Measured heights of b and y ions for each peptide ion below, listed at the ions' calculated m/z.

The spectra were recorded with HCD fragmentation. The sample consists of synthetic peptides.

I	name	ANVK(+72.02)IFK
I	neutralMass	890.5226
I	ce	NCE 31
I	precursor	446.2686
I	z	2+
m/z	I(rel)	ion
147.11	64	y1
186.09	100	b2
285.16	26	b3
294.18	74	y2
353.73	9	y5++
407.27	47	y3
410.75	3	y6++
485.27	9	b4
598.36	5	b5
607.38	71	y4
706.45	63	y5
745.42	2	b6
820.49	17	y6
//

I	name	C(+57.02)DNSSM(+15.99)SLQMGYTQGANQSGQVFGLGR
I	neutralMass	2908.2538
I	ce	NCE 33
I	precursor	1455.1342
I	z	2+
m/z	I(rel)	ion
175.12	29	y1
232.14	63	y2
345.22	19	y3
402.25	100	y4
549.31	86	y5
648.38	43	y6
833.46	43	y8
920.49	57	y9
1048.55	19	y10
1162.60	32	y11
1233.63	20	y12
1290.65	77	y13
1418.71	29	y14
1519.76	32	y15
1739.85	32	y17
1870.89	25	y18
//

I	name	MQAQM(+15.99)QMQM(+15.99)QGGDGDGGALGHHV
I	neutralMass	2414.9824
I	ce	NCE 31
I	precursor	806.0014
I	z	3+
m/z	I(rel)	ion
118.09	1	y1
255.15	40	y2
260.11	100	b2
331.14	36	b3
345.69	4	y7++
374.20	9	y8++
392.20	14	y3
431.71	1	y9++
449.23	30	y4
459.20	24	b4
546.25	3	y12++
574.76	5	y13++
606.24	7	b5
633.35	9	y6
638.79	1	y14++
690.37	11	y7
712.30	7	y15++
734.30	16	b6
747.39	43	y8
862.42	9	y9
865.34	9	b7
905.88	4	y18++
919.44	28	y10
993.40	3	b8
1034.46	2	y11
1078.95	2	y21++
1091.49	14	y12
1148.51	28	y13
1276.57	2	y14
1423.60	1	y15
//

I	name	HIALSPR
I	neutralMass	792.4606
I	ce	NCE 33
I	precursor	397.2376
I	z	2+
m/z	I(rel)	ion
175.12	100	y1
251.15	7	b2
272.17	10	y2
359.20	6	y3
435.27	4	b4
472.29	6	y4
522.30	59	b5
619.36	6	b6
//

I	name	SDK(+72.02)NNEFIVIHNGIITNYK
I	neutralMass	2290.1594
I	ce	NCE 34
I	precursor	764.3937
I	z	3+
m/z	I(rel)	ion
147.11	100	y1
203.07	15	b2
263.14	14	y4++
310.18	49	y2
403.18	71	b3
424.22	22	y3
525.27	40	y4
530.28	29	y9++
586.82	14	y10++
638.35	29	y5
808.46	44	y7
922.50	50	y8
1059.56	65	y9
1172.64	35	y10
1271.71	28	y11
//